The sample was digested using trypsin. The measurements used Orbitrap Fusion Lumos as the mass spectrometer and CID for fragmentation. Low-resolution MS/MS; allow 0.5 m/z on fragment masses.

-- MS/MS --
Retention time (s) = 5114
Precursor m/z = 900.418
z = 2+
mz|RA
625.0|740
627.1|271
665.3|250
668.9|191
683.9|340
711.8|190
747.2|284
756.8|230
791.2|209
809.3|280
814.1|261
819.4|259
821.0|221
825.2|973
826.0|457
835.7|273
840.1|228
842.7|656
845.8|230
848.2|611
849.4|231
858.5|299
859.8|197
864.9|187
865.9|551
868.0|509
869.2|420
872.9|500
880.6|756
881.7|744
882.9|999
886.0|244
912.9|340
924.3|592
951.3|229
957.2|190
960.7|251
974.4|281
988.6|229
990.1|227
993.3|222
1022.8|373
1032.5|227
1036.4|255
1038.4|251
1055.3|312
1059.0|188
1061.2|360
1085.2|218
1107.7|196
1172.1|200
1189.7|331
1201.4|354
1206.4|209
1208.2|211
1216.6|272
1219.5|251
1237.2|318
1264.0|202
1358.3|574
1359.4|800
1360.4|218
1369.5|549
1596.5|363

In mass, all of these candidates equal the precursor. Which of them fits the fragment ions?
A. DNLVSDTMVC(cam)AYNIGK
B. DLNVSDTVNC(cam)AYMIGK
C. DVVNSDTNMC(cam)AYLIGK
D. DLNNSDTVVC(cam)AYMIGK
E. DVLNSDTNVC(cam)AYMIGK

Choice A (DNLVSDTMVC(cam)AYNIGK). Totals of matched b and y ions: 9 for A, 5 for B, 3 for C, 4 for D and 6 for E.

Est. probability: 99%
Ions assigned: 627.1 b6-NH3+ | 665.3 y6+ | 825.2 y7+ | 826.0 y7+ 13C | 842.7 y15++ | 924.3 y8+ | 1055.3 y9+ | 1206.4 b11+ | 1358.3 y12+ | 1369.5 b12+ | 1596.5 b14+